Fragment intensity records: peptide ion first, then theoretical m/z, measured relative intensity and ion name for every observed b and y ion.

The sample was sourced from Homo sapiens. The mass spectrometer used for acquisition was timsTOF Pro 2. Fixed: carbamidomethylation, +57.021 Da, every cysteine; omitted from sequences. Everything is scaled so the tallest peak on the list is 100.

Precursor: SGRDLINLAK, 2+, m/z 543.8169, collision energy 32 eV
(331.234 76)(y3) (445.277 49)(y4) (529.273 39)(b5)
(642.357 71)(b6) (756.400 79)(b7) (869.484 78)(b8)
(940.521 100)(b9)

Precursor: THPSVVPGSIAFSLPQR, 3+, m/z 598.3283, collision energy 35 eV
(239.114 16)(b2) (359.698 100)(b7^2) (400.230 58)(y3)
(513.314 40)(y4) (522.267 28)(b5) (586.825 58)(y11^2)
(600.346 74)(y5) (621.336 66)(b6) (747.415 71)(y6)
(775.410 48)(b8) (818.452 51)(y7) (846.465 23)(y16^2)
(862.442 75)(b9) (975.526 31)(b10) (1046.563 39)(b11)
(1075.589 31)(y10) (1172.642 25)(y11) (1271.711 20)(y12)

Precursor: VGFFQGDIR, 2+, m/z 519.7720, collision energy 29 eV
(288.203 51)(y2) (304.166 55)(b3) (460.251 57)(y4)
(588.310 96)(y5) (735.378 49)(y6) (882.447 17)(y7)
(939.468 100)(y8)

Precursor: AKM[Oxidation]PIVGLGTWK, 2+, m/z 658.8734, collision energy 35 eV
(347.175 82)(b3) (434.240 31)(y3) (604.345 100)(y5)
(656.380 31)(b6) (661.367 64)(y6) (760.435 55)(y7)
(826.486 98)(b8) (873.519 53)(y8) (970.572 88)(y9)
(984.555 37)(b10) (1117.607 44)(y10) (1170.634 47)(b11)